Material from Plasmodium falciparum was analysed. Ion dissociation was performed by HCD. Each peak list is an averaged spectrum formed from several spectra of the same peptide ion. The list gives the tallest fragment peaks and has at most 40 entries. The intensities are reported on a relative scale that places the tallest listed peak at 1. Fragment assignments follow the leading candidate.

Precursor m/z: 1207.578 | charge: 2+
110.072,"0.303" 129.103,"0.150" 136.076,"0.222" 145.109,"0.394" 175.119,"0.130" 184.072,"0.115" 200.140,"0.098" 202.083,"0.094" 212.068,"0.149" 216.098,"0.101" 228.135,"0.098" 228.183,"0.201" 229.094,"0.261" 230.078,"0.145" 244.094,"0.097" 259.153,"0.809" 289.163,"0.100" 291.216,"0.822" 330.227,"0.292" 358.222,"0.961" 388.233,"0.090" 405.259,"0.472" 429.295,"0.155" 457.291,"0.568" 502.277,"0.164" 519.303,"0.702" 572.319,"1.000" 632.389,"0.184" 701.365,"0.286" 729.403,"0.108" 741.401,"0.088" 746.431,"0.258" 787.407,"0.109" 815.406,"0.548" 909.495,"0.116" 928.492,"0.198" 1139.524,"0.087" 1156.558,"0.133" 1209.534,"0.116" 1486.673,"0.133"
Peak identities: y1 +K(+144.10) at 291.216 | y2 +N at 405.259 | y3 +N at 519.303 | y4 +I at 632.389 | y5 +N at 746.431 | y6 +Y at 909.495 | y8 +C(+57.02)S at 1156.558 | y11 +TND at 1486.673 | b1 +(+144.10)-N at 259.153 | b2 +V at 358.222 | b3 +V at 457.291 | b4 +D at 572.319 | b5 +E at 701.365 | b6 +N at 815.406 | b7 +I at 928.492 | y2-NH3 at 388.233 | y3-NH3 at 502.277 | y5-NH3 at 729.403 | y8-NH3 at 1139.524 | a2 at 330.227 | a3 at 429.295 | a6 at 787.407 | int NI-CO at 200.140 | int ND-CO at 202.083 | int TN at 216.098 | int NI at 228.135 | int NN at 229.094 | int ND at 230.078 | int EN at 244.094 | imm Y at 136.076 | whole tag at 145.109
Candidates, best first:
1) (+144.10)-NVVDENITNDC(+57.02)SYNINNK(+144.10) - very strong
Chemical formula: C94[13C]6H160N28[15N]2O37S; Residues the ladder does not order: T8-D10, C11-S12